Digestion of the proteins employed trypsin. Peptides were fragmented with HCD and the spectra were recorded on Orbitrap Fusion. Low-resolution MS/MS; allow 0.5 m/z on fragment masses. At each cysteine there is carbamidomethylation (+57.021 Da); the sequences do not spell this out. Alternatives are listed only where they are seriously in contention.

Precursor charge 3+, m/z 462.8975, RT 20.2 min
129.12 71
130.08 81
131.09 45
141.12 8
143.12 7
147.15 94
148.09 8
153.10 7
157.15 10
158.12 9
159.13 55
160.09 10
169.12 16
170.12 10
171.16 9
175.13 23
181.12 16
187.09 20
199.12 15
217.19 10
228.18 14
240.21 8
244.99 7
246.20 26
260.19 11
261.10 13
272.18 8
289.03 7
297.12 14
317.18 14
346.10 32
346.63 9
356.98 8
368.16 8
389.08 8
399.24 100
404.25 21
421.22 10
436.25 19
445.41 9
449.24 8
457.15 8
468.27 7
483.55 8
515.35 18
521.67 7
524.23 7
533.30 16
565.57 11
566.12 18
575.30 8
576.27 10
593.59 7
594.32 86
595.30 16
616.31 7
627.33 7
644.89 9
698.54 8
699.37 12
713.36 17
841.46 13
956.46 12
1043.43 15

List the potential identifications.
VSASSDGAHTEVVK
Confidence: very strong
Alternative assignments: n/a

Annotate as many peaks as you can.
* 129.12 = y1-18
* 147.15 = y1
* 159.13 = a2
* 169.12 = b2-18
* 187.09 = b2
* 228.18 = y2-18
* 240.21 = b3-18
* 246.20 = y2
* 317.18 = a4
* 356.98 = y6^2+
* 404.25 = a5
* 421.22 = y8^2+
* 565.57 = y11^2+
* 575.30 = y5

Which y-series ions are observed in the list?
y1, y2, y5, y6, y8 and y11.

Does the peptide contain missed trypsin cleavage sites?
No, none.

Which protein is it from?
Piwi domain-containing protein (AB1Y20_012159, A0AB34IMP5), residues 258 to 271 (not unique: other genes encoding it, 1).

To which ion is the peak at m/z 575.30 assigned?
Ion: y5. m/z: 575.30. Corresponds to the last 5 residues (TEVVK), charge 1+.